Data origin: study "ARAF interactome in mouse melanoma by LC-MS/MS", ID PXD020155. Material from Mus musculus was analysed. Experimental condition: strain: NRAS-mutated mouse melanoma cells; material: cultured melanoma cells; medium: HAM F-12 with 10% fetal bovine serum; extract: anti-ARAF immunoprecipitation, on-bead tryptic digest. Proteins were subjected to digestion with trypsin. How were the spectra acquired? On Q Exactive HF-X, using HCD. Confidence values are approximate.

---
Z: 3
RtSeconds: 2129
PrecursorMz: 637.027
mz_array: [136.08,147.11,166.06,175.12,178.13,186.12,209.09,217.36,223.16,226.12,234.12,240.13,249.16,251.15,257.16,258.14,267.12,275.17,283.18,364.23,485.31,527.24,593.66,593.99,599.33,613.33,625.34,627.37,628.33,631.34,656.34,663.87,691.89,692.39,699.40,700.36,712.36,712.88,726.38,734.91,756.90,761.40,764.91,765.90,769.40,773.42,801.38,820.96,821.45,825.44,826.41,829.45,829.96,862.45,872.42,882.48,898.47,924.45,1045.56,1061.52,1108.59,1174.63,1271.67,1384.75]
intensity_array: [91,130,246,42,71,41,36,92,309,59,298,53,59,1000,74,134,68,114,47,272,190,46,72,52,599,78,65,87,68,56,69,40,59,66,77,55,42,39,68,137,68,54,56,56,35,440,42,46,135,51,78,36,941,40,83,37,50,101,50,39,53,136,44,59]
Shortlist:
#1 LHLYEQGGRLKEPLQK (confidence 99%)
Modified residues: none
Chemical formula: C86H141N25O24
Share of listed intensity explained: 62%
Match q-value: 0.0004
Protein: Ubinuclein-1 (Ubn1, Q4G0F8)
Taxon: Mus musculus
Observed mass: 1908.059 Da
Annotation: 136.08 Y immonium, 147.11 y1, 223.16 a2, 251.15 b2, 257.16 y2-H2O, 258.14 y2-NH3, 275.17 y2, 364.23 b3, 485.31 y4, 599.33 y15+++, 627.37 y11++, 631.34 parent-NH3+++, 656.34 b5, 691.89 y12++, 692.39 y12++ iso1, 712.88 b12++, 764.91 y13-NH3++, 773.42 y13++, 820.96 y14-H2O++, 821.45 y14-NH3++, 829.96 y14++